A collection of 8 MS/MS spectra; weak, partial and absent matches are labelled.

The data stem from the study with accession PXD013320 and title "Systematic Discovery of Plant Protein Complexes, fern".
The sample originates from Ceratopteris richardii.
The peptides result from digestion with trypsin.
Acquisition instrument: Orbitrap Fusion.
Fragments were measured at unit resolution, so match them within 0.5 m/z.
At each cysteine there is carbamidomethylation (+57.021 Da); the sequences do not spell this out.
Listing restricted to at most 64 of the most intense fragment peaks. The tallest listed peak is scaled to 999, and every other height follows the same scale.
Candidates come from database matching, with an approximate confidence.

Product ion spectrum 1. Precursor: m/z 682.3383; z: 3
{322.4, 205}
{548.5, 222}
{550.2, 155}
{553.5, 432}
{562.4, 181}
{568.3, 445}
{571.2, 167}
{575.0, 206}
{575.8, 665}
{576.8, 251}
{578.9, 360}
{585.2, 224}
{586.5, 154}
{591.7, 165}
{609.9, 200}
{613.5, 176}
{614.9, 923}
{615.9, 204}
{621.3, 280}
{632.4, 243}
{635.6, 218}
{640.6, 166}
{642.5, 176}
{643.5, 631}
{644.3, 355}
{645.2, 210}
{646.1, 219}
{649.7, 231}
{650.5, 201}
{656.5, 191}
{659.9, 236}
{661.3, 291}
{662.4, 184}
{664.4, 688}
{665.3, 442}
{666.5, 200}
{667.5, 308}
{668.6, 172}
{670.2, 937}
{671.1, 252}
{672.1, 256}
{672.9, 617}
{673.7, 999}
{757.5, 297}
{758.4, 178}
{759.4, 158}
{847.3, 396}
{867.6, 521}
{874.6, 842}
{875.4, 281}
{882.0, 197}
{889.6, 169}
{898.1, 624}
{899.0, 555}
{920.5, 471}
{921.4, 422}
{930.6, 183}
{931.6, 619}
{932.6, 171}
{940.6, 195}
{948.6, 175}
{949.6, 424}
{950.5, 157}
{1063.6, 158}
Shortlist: {"FTFYLHNTVYNPAVDNK via the M+2 peak": "uncertain"}
Ions assigned:
* 643.5 = y6
* 322.4 = y6++
* 757.5 = y7
* 920.5 = y8
* 550.2 = y14+++
* 898.1 = y15++
* 948.6 = y16++
* 562.4 = b9++
* 758.4 = y7 13C

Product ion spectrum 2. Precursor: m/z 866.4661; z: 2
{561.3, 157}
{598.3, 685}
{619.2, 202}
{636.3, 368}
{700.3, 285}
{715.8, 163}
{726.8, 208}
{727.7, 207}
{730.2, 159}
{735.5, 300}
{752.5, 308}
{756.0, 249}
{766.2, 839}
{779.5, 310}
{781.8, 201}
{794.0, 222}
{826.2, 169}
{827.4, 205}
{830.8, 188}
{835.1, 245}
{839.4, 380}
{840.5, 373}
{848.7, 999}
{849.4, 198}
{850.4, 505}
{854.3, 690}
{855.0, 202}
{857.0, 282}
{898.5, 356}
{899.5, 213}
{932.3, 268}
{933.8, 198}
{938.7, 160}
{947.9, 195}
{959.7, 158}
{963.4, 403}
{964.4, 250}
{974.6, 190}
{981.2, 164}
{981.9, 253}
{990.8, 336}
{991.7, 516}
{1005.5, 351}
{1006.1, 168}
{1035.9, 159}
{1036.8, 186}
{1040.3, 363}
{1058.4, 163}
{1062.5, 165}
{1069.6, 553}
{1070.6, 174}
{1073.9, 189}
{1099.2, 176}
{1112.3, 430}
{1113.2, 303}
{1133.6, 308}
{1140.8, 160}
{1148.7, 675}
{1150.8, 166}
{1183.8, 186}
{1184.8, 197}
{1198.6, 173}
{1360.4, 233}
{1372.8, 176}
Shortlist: {"ESAFINMVLQPLVNR via the M+1 peak": "uncertain"}
Ions assigned:
* 598.3 = y5
* 839.4 = y7
* 938.7 = y8
* 1069.6 = y9
* 1183.8 = y10
* 1005.5 = b9
* 1133.6 = b10
* 857.0 = precursor-H2O++
* 1070.6 = y9 13C

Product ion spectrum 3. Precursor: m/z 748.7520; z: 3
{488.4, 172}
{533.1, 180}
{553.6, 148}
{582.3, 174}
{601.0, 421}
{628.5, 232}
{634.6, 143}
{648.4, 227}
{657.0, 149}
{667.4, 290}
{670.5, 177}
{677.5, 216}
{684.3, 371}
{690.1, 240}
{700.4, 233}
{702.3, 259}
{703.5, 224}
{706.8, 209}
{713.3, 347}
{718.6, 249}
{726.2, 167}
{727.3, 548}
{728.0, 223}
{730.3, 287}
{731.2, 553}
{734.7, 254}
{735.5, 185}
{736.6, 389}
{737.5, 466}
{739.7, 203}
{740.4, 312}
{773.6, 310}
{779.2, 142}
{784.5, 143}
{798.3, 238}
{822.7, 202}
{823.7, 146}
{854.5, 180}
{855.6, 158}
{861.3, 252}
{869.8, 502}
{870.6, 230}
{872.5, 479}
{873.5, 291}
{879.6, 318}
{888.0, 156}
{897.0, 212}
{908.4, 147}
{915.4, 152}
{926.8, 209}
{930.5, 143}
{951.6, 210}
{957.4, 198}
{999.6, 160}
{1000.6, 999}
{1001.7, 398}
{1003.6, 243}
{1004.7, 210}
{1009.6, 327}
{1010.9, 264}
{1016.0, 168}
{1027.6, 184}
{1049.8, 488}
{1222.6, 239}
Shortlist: {"ILVADPMLATGGTMVATIDLLK via the M+1 peak": "probable"}
Backbone bonds with an ion: 6 of 21; Source protein: uracil phosphoribosyltransferase (KP509_11G004700, A0A8T2TLZ7); Protein's organism: Ceratopteris richardii
Ions assigned:
* 488.4 = y4
* 702.3 = y6
* 773.6 = y7
* 872.5 = y8
* 1003.6 = y9
* 740.4 = b7
* 854.5 = y8-H2O
* 873.5 = y8 13C

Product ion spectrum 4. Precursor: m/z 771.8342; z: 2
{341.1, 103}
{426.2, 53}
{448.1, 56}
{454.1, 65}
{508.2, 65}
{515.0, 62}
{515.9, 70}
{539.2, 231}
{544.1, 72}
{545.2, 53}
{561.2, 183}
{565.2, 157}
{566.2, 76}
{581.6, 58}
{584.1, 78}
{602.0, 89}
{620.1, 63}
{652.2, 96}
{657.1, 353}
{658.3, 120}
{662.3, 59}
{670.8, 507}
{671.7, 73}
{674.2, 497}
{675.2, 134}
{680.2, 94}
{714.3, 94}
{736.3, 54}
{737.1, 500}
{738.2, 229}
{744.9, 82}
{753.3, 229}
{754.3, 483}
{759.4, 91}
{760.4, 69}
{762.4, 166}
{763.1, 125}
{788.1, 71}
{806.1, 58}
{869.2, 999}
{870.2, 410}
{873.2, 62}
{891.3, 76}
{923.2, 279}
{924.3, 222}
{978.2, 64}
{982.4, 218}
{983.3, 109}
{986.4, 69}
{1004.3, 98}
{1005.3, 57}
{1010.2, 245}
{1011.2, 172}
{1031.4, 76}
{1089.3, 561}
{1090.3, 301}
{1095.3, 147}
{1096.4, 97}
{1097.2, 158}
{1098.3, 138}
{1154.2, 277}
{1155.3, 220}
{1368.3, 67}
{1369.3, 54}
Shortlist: {"N[Deamidated]SWGSSWGDGGYIR": "secure"}
Backbone bonds with an ion: 11 of 13; Source protein: Uncharacterized protein (KP509_04G100700, A0A8T2V292); Protein's organism: Ceratopteris richardii
Ions assigned:
* 508.2 = y4
* 565.2 = y5
* 680.2 = y6
* 737.1 = y7
* 923.2 = y8
* 1010.2 = y9
* 1097.2 = y10
* 1154.2 = y11
* 670.8 = y12++
* 714.3 = y13++
* 620.1 = b6
* 806.1 = b7
* 978.2 = b9
* 1368.3 = b13
* 515.0 = b5-H2O
* 515.9 = b5-NH3
* 602.0 = b6-H2O
* 788.1 = b7-H2O
* 762.4 = precursor-H2O++
* 566.2 = y5 13C
* 738.2 = y7 13C
* 1011.2 = y9 13C
* 1098.3 = y10 13C
* 1155.3 = y11 13C
* 1369.3 = b13 13C

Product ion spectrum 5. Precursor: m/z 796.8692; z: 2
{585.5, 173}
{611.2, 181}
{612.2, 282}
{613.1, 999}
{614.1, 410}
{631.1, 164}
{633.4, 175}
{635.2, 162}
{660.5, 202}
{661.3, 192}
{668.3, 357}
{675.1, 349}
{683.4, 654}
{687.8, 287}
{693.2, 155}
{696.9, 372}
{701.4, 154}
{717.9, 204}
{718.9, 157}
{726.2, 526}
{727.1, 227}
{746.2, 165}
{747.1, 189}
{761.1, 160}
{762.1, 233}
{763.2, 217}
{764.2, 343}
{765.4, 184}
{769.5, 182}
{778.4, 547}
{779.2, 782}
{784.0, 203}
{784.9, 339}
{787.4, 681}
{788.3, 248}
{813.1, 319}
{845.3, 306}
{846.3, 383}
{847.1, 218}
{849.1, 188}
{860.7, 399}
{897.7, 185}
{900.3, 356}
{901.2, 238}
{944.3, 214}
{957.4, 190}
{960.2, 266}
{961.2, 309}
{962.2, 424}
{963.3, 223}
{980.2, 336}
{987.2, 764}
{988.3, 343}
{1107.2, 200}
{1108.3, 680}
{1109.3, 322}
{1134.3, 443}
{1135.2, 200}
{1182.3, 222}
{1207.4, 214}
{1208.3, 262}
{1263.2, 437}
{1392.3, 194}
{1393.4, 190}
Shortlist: {"SIEEFSSSLN[Deamidated]SYTK": "probable"}
Backbone bonds with an ion: 9 of 13; Source protein: MACPF domain-containing protein (KP509_30G052000, A0A8T2R471); Protein's organism: Ceratopteris richardii
Ions assigned:
* 613.1 = y5
* 726.2 = y6
* 813.1 = y7
* 900.3 = y8
* 987.2 = y9
* 1134.3 = y10
* 1263.2 = y11
* 1392.3 = y12
* 696.9 = y12++
* 693.2 = b6
* 980.2 = b9
* 1182.3 = b11
* 675.1 = b6-H2O
* 762.1 = b7-H2O
* 849.1 = b8-H2O
* 787.4 = precursor-H2O++
* 614.1 = y5 13C
* 727.1 = y6 13C
* 901.2 = y8 13C
* 988.3 = y9 13C
* 1135.2 = y10 13C
* 1393.4 = y12 13C

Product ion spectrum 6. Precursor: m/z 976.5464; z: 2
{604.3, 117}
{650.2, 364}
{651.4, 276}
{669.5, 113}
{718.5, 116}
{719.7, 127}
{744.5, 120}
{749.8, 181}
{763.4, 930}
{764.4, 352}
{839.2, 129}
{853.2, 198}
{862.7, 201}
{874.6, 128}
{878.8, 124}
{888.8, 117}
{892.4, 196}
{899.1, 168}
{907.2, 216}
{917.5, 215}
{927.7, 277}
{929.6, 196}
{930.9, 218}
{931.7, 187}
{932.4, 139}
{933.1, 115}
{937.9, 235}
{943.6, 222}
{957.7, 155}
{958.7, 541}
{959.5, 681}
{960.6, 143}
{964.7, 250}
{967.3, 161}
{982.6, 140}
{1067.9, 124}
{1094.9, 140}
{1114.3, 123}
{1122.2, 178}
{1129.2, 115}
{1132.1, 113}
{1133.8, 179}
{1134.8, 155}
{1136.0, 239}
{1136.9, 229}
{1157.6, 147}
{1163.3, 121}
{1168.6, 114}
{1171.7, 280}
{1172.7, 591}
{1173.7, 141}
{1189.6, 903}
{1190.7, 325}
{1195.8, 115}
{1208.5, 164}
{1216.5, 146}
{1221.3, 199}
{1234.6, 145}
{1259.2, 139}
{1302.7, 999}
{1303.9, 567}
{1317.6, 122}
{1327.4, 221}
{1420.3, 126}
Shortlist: {"AGLVLVEHIASVLPAAQTY": "uncertain"}
Ions assigned:
* 650.2 = y6
* 763.4 = y7
* 1189.6 = b12
* 1302.7 = b13
* 1171.7 = b12-H2O
* 932.4 = b9 or y9-NH3
* 764.4 = y7 13C
* 1190.7 = b12 13C
* 1303.9 = b13 13C

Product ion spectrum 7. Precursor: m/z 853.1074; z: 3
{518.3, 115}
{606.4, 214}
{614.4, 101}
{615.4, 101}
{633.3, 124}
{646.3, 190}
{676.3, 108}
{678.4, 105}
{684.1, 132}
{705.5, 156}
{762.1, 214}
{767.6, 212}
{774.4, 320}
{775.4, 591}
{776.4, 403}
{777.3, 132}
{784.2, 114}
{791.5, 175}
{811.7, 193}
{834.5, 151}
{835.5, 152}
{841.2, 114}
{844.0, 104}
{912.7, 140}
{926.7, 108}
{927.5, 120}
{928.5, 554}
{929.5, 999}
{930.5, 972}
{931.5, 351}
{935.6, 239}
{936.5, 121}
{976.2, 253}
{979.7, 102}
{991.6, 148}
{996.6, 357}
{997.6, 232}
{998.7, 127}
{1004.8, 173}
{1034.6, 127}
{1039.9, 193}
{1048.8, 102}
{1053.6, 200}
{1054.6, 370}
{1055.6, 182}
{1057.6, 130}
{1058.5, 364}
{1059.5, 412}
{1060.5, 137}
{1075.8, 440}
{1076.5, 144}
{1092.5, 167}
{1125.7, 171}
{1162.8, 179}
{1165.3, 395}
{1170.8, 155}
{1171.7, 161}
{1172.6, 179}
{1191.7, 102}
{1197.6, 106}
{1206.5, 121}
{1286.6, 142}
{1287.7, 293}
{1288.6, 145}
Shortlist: {"GSVYPMVPGHEIVGVVTEVGSEVSK via the M+1 peak": "probable"}
Backbone bonds with an ion: 8 of 24; Source protein: Enoyl reductase (ER) domain-containing protein (KP509_21G021600, A0A8T2S9B9); Protein's organism: Ceratopteris richardii
Ions assigned:
* 606.4 = y6
* 705.5 = y7
* 834.5 = y8
* 935.6 = y9
* 1034.6 = y10
* 1075.8 = y21++
* 684.1 = b13++
* 762.1 = b15++
* 811.7 = b16++
* 926.7 = b18++
* 976.2 = b19++
* 1004.8 = b20++
* 936.5 = y9 13C

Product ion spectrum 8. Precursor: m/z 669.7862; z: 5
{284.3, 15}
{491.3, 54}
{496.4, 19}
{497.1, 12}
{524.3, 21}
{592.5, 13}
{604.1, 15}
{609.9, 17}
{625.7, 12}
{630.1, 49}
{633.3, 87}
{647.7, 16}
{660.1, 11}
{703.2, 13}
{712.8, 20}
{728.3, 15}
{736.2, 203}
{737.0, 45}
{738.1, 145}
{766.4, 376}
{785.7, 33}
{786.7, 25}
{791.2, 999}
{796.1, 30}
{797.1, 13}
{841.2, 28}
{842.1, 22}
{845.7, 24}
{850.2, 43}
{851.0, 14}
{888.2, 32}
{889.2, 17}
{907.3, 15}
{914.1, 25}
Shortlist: {"AIVITKPGGPEVLELQEVPDPELKPGHVIIR via the M+1 peak": "probable"}
Backbone bonds with an ion: 6 of 30; Source protein: Enoyl reductase (ER) domain-containing protein (KP509_11G084200, A0A8T2TWP8); Protein's organism: Ceratopteris richardii
Ions assigned:
* 791.2 = y7
* 630.1 = y11++
* 736.2 = y13++
* 785.7 = y14++
* 850.2 = y15++
* 914.1 = y16++
* 888.2 = b17++
* 841.2 = y15-H2O++